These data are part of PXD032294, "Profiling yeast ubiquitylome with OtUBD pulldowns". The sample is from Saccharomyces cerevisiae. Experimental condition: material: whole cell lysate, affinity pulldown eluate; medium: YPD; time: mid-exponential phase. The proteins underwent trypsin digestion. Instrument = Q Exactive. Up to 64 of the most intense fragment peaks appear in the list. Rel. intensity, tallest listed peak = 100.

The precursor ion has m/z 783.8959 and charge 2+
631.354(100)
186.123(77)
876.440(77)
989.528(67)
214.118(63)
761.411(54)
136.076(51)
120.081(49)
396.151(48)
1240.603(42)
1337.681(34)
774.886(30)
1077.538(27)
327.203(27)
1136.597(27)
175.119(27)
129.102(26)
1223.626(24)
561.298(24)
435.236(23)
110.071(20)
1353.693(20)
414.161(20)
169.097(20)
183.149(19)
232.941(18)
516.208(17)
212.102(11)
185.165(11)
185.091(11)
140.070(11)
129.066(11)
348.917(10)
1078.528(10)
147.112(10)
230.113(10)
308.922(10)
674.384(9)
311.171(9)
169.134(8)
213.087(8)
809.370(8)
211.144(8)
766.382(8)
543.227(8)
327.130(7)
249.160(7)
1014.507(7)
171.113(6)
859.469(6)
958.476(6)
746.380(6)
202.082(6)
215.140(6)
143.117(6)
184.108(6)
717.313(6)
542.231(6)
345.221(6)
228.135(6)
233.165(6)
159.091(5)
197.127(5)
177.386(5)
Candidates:
1) QTNSFLDSLSEAVR - strong
Monoisotopic mass: 1565.7686 Da; Precursor mass error: +5.5 ppm; Intensity explained: 37%; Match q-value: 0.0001; Protein: Nuclear protein STH1/NPS1 (STH1, P32597); Position in protein: 407-420; Observed mass: 1565.777 Da; Order not fixed by the main ion series: Q1-T2, S10-E11, A12-V13
Explained peaks:
631.354(100) <n/a>
186.123(77) <n/a>
876.440(77) <y8>
989.528(67) <y9>
214.118(63) <n/a>
761.411(54) <y7>
136.076(51) <n/a>
120.081(49) <immonium F>
396.151(48) <n/a>
1240.603(42) <n/a>
1337.681(34) <y12>
774.886(30) <precursor-H2O²⁺>
1077.538(27) <n/a>
327.203(27) <n/a>
1136.597(27) <y10>
175.119(27) <y1>
129.102(26) <n/a>
1223.626(24) <y11>
561.298(24) <y5>
435.236(23) <n/a>
110.071(20) <n/a>
1353.693(20) <n/a>
414.161(20) <b4-NH3>
169.097(20) <n/a>
183.149(19) <n/a>
232.941(18) <n/a>
516.208(17) <n/a>
212.102(11) <b2-H2O>
185.165(11) <n/a>
185.091(11) <n/a>
140.070(11) <n/a>
129.066(11) <n/a>
348.917(10) <n/a>
1078.528(10) <n/a>
147.112(10) <n/a>
230.113(10) <b2>
308.922(10) <n/a>
674.384(9) <y6>
311.171(9) <n/a>
169.134(8) <n/a>
213.087(8) <b2-NH3>
809.370(8) <n/a>
211.144(8) <n/a>
766.382(8) <n/a>
543.227(8) <n/a>
327.130(7) <b3-NH3>
249.160(7) <n/a>
1014.507(7) <n/a>
171.113(6) <n/a>
859.469(6) <n/a>
958.476(6) <n/a>
746.380(6) <n/a>
202.082(6) <n/a>
215.140(6) <n/a>
143.117(6) <n/a>
184.108(6) <n/a>
717.313(6) <n/a>
542.231(6) <n/a>
345.221(6) <y3>
228.135(6) <n/a>
233.165(6) <n/a>
159.091(5) <n/a>
197.127(5) <n/a>
177.386(5) <n/a>